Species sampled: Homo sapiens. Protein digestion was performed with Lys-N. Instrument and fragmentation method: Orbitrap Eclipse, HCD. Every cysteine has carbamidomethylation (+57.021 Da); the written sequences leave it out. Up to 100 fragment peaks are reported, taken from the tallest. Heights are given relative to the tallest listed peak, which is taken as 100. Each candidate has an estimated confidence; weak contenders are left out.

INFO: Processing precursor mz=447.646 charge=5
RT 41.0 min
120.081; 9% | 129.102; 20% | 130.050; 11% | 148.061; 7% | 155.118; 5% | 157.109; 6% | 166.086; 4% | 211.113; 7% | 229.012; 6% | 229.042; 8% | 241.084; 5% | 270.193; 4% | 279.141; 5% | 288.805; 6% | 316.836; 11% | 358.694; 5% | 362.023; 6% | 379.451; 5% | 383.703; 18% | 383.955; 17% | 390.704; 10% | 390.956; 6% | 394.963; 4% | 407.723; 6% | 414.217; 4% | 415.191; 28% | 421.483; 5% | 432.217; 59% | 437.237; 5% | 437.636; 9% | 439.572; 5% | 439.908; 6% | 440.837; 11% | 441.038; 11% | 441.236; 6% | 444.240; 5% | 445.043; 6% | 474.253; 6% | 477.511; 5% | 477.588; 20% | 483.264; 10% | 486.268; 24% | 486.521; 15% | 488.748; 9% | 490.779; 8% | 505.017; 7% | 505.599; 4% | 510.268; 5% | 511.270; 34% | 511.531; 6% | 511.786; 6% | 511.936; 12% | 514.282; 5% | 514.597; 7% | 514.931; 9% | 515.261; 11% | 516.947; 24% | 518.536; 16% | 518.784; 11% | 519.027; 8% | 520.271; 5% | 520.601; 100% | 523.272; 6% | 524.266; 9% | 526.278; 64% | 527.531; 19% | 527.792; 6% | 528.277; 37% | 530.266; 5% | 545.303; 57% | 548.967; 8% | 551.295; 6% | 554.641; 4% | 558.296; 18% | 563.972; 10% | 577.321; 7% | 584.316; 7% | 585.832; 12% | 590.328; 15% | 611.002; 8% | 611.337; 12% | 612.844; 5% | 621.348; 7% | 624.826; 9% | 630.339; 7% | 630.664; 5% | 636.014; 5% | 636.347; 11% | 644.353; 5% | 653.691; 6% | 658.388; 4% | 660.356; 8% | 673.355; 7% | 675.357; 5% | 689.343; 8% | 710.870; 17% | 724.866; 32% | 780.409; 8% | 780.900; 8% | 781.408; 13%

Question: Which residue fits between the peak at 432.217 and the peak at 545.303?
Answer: The gap equals 113.086 and corresponds to leucine or isoleucine (L/I), which has a residue mass of 113.084.

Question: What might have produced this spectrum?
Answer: KAEHERELALRNELIRQE - confident, 99%

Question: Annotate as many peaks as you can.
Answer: y1 148.061 | y3 432.217 | y4 545.303 | y5 658.388 | y9²⁺ 585.832 | y10²⁺ 621.348 | y14³⁺ 590.328 | y15³⁺ 636.014 | b12³⁺ 483.264 | b13³⁺ 526.278 | b14³⁺ 563.972 | y1-H2O 130.050 | y3-NH3 415.191 | y4-NH3 528.277 | y9-NH3²⁺ 577.321 | y10-NH3²⁺ 612.844 | b8-NH3²⁺ 488.748 | b9-NH3²⁺ 524.266 | b13-NH3²⁺ 780.409 | precursor-NH3⁵⁺ 444.240 | y15³⁺ 13C 636.347

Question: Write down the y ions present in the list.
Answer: y1, y3, y4, y5, y9, y10, y14 and y15.

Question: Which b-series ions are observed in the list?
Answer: b12, b13 and b14.

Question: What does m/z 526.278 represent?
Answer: The annotation at m/z 526.278 is b13³⁺, which stands for the first 13 residues (KAEHERELALRNE), charge 3+.

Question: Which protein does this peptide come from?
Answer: Spectrin beta chain, non-erythrocytic 1 (SPTBN1, Q01082), residues 401 to 418.